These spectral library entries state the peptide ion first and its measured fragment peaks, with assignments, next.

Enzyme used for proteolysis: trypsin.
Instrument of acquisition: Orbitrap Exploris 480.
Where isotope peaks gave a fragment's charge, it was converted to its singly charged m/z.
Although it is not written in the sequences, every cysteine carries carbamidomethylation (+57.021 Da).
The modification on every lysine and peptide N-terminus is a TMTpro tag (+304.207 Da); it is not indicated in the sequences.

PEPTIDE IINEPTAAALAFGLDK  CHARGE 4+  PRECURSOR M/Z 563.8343
111.044;2
113.059;1
120.080;7 [imm F]
143.117;2
147.065;2
171.112;2
177.112;2
181.097;2
227.077;4
230.169;3
261.130;2
305.156;2
305.214;2 [cleaved tag]
349.183;2
388.287;2
390.303;1 [a1]
393.209;5
418.298;3 [b1]
437.235;5
451.319;8 [y1]
477.781;2 [y6++]
522.307;2
531.382;2 [b2]
542.274;1
548.817;2
566.345;9 [y2]
645.423;3 [b3]
736.450;2 [y4]
774.466;6 [b4]
950.482;3
994.507;2
1025.593;7 [b7-H2O]
1127.571;100
1167.664;2 [b9-H2O]
Chance of being right: 0.99

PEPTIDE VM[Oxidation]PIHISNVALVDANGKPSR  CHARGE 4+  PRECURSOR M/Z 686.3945
110.071;100 [imm H]
183.149;22
202.082;8 [int SN]
223.155;15 [int IH-CO]
227.077;14
251.150;7 [int IH]
359.203;7 [y3]
376.287;11 [a1]
404.282;30 [b1]
487.319;13 [b2-CH4SO]
551.317;78 [b2]
669.461;14
697.456;45 [b4-CH4SO]
733.459;31 [a4]
761.453;36 [b4]
834.514;30 [b5-CH4SO]
870.517;25 [a5]
879.486;7
898.513;33 [b5]
1033.606;62 [y7]
1098.626;7 [b7]
1148.631;19 [y8]
1194.658;8 [b8-H2O]
1212.670;10 [b8]
1247.699;19 [y9]
1277.703;10
1311.735;11 [b9]
1318.779;9 [b10-CH4SO]
1360.783;25 [y10]
1372.728;17
1382.773;9 [b10]
1431.819;39 [y11]
1530.890;12 [y12]
1576.841;27
1644.929;9 [y13]
1690.933;8
1714.938;8 [y14-NH3]
1731.962;90 [y14]
1845.045;28 [y15]
1982.106;29 [y16]
Chance of being right: 0.99